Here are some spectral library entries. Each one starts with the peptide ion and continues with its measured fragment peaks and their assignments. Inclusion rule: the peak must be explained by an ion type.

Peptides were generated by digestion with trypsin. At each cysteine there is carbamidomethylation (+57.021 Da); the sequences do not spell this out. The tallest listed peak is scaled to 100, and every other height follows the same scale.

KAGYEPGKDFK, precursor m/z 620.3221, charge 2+
<peak mz="101.107" i="11"/>[a1] <peak mz="129.102" i="100"/>[y1-H2O]
<peak mz="130.086" i="9"/>[y1-NH3] <peak mz="147.113" i="27"/>[y1]
<peak mz="200.138" i="5"/>[b2] <peak mz="257.161" i="3"/>[b3]
<peak mz="283.176" i="5"/>[int(PGK)] <peak mz="294.181" i="42"/>[y2]
<peak mz="398.204" i="3"/>[int(PGKD)] <peak mz="409.204" i="4"/>[y3]
<peak mz="420.222" i="4"/>[b4] <peak mz="520.754" i="3"/>[y9++]
<peak mz="532.240" i="2"/>[b5-NH3] <peak mz="547.278" i="3"/>[b10++]
<peak mz="549.262" i="14"/>[b5] <peak mz="556.275" i="12"/>[y10++]
<peak mz="611.313" i="20"/>[prec-H2O++] <peak mz="673.364" i="9"/>[y6-H2O]
<peak mz="691.378" i="28"/>[y6] <peak mz="928.452" i="3"/>[b9-H2O]
<peak mz="929.439" i="5"/>[b9-NH3] <peak mz="946.469" i="19"/>[b9]
<peak mz="983.476" i="3"/>[y8] <peak mz="1040.507" i="18"/>[y9]
<peak mz="1093.526" i="12"/>[b10] <peak mz="1111.539" i="22"/>[y10]
Probability correct: 99%

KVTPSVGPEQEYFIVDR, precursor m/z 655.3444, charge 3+
<peak mz="136.076" i="86"/>[Y immonium] <peak mz="155.081" i="17"/>[int(GP)]
<peak mz="171.112" i="6"/>[int(TP-CO)] <peak mz="173.128" i="12"/>[int(VT-CO)]
<peak mz="175.120" i="47"/>[y1] <peak mz="185.092" i="13"/>[int(PS)]
<peak mz="199.107" i="13"/>[int(TP)] <peak mz="201.123" i="14"/>[int(VT)]
<peak mz="227.102" i="15"/>[int(PE)] <peak mz="258.108" i="11"/>[int(EQ)]
<peak mz="284.124" i="6"/>[int(GPE)] <peak mz="290.145" i="15"/>[y2]
<peak mz="329.219" i="29"/>[b3] <peak mz="341.181" i="12"/>[int(PSVG)]
<peak mz="355.160" i="6"/>[int(PEQ)] <peak mz="389.213" i="42"/>[y3]
<peak mz="502.298" i="72"/>[y4] <peak mz="513.301" i="11"/>[b5]
<peak mz="526.263" i="6"/>[y8-H2O++] <peak mz="567.274" i="6"/>[int(PSVGPE)]
<peak mz="612.375" i="29"/>[b6] <peak mz="632.331" i="6"/>[y5-NH3]
<peak mz="639.805" i="6"/>[y10-NH3++] <peak mz="648.315" i="11"/>[y10++]
<peak mz="649.367" i="100"/>[y5] <peak mz="669.396" i="32"/>[b7]
<peak mz="812.431" i="86"/>[y6] <peak mz="895.487" i="27"/>[b9]
<peak mz="941.474" i="48"/>[y7] <peak mz="1023.530" i="16"/>[b10]
<peak mz="1052.496" i="15"/>[y8-NH3] <peak mz="1069.535" i="25"/>[y8]
<peak mz="1152.589" i="32"/>[b11]
Probability correct: 99%

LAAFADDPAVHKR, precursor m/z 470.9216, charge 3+
<peak mz="110.072" i="58"/>[H immonium] <peak mz="120.081" i="79"/>[F immonium]
<peak mz="143.118" i="25"/>[int(AV-CO)] <peak mz="157.134" i="89"/>[a2]
<peak mz="159.077" i="12"/>[int(AD-CO)] <peak mz="171.112" i="11"/>[int(AV)]
<peak mz="175.119" i="58"/>[y1] <peak mz="185.129" i="100"/>[b2]
<peak mz="187.071" i="13"/>[int(AD)] <peak mz="191.118" i="67"/>[int(AF-CO)]
<peak mz="219.113" i="55"/>[int(AF)] <peak mz="256.166" i="23"/>[b3]
<peak mz="290.150" i="19"/>[int(AAF)] <peak mz="303.213" i="11"/>[y2]
<peak mz="354.219" i="80"/>[y6++] <peak mz="411.734" i="18"/>[y7++]
<peak mz="440.273" i="26"/>[y3] <peak mz="449.164" i="13"/>[int(FADD)]
<peak mz="469.248" i="21"/>[y8++] <peak mz="504.765" i="46"/>[y9++]
<peak mz="539.342" i="13"/>[y4] <peak mz="613.815" i="27"/>[y11++]
<peak mz="649.339" i="16"/>[y12++] <peak mz="707.431" i="94"/>[y6]
<peak mz="822.451" i="17"/>[y7] <peak mz="937.487" i="25"/>[y8]
<peak mz="1008.526" i="22"/>[y9]
Probability correct: 99%